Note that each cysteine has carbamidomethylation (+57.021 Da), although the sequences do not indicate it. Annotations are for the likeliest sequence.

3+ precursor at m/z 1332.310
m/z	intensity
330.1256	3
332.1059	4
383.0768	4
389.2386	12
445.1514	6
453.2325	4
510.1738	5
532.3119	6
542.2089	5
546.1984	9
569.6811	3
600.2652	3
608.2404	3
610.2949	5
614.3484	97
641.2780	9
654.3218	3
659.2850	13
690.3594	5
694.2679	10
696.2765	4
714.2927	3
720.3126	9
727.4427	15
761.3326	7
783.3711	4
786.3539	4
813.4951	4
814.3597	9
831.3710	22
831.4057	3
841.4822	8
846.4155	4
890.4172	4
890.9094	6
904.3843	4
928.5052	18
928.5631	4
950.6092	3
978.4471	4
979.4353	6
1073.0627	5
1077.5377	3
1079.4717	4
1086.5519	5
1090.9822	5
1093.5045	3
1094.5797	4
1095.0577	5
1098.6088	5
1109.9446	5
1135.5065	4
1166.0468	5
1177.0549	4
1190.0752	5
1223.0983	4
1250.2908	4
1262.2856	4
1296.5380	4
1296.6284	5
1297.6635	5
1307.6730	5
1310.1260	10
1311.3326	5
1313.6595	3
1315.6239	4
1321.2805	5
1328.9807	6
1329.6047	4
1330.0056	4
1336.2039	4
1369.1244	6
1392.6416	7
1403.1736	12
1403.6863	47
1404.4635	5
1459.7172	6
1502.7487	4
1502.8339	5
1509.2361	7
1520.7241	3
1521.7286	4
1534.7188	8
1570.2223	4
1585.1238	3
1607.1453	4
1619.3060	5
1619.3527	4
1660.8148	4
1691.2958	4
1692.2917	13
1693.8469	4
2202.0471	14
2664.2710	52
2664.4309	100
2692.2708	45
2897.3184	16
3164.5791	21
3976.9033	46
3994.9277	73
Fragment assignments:
y3 +IEK: 389.2386
y6 +PGA: 614.3484
y7 +L: 727.4427
y8 +N: 841.4822
y9 +S: 928.5052
y11 +GI: 1098.6088
y16++: 890.4172
y20: 2202.0471
y21++ +E: 1166.0468
y24 +TM(ox)L: 2692.2708
y25++ +I: 1403.1736
y26++ +L: 1459.7172
y27++ +V: 1509.2361
y28 +F: 3164.5791
b3 +DVD: 330.1256
b4 +D: 445.1514
b5 +T: 546.1984
b6 +L: 659.2850
b8 +TA: 831.3710
b9 +F: 978.4471
b23++: 1310.1260
b25 +YD: 2897.3184
b30++: 1691.2958
b6-H2O: 641.2780
precursor: 3994.9277
internal DDT: 332.1059
Proposed peptides:
1. DVDDTLTAFVLITM(ox)LEAHTICENYDGISNLPGAIEK, probability 0.99
Matched intensity: 43%; Bonds covered: 19 of 35; Measured neutral mass: 3993.908 Da; Residues whose order the peaks leave open: D1-D3, T7-A8, T13-L15, A17-I20, C21-N23, Y24-D25, G26-I27, P31-A33, I34-K36

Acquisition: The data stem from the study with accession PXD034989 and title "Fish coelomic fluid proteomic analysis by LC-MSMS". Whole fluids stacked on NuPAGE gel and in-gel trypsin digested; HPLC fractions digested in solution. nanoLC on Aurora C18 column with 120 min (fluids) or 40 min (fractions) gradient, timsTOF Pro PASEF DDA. Digestion enzyme: trypsin. Spectrometer: timsTOF Pro.